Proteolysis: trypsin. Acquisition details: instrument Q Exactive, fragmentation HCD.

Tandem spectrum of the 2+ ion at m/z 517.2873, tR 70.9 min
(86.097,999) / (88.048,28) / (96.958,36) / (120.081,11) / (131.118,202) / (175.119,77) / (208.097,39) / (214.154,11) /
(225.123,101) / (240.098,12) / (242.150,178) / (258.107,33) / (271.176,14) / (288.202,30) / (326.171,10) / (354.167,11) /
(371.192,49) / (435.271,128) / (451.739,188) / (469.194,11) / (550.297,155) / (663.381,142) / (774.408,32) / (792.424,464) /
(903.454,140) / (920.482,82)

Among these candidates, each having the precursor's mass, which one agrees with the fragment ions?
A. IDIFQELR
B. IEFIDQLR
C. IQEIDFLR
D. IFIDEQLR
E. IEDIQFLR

The answer is C.

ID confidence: 0.99
What each peak is: 86.097 is immonium L/I, 120.081 is immonium F, 175.119 is y1, 214.154 is a2, 225.123 is b2-NH3, 240.098 is int. QE-H2O, 242.150 is b2, 258.107 is int. QE, 271.176 is y2-NH3, 288.202 is y2, 354.167 is b3-NH3, 371.192 is b3, 435.271 is y3, 451.739 is y7-H2O(2+), 550.297 is y4, 663.381 is y5, 774.408 is y6-H2O, 792.424 is y6, 903.454 is y7-NH3, 920.482 is y7